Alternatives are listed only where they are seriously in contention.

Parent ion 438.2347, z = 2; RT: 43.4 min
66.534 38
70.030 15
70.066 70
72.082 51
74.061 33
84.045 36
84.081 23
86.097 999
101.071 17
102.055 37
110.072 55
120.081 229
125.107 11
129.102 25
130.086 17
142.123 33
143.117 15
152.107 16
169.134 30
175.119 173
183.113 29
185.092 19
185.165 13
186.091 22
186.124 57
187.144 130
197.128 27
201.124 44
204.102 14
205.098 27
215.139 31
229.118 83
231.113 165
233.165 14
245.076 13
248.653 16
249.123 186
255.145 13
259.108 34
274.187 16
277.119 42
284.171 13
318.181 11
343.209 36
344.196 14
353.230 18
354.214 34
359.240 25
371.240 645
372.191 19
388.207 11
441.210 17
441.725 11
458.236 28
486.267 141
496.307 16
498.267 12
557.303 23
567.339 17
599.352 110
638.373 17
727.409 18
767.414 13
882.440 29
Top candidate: EFLDPVR
Conf.: 0.99
Not ruled out: none found
PTMs: none | Molecular formula: C40H62N10O12 | Explained intensity: 72% | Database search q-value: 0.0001 | From protein: Coenzyme A biosynthesis bifunctional protein CoaBC (coaBC, Q1D455) | Location: 203-209 | Taxon: Myxococcus xanthus
Fragment matches: immonium P = 70.066, immonium V = 72.082, immonium E-18 = 84.045, immonium L/I = 86.097, a1 = 102.055, immonium F = 120.081, int(PV-28) = 169.134, y1 = 175.119, int(PV) = 197.128, int(LD-28) = 201.124, int(LD) = 229.118, a2 = 249.123, b2-18 = 259.108, y2 = 274.187, b2 = 277.119, y3-18 = 353.230, y3-17 = 354.214, y3 = 371.240, b3-18 = 372.191, y4 = 486.267, y5 = 599.352

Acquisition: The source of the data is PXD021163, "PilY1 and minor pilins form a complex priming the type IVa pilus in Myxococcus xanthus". Biological source: Myxococcus xanthus DK 1622. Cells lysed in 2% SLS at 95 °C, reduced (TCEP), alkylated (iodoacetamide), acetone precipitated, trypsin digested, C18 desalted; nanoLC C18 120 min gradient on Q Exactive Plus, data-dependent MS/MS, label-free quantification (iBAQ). Conditions of this sample: strain: DK1622 derivative. Proteolytic enzyme: trypsin.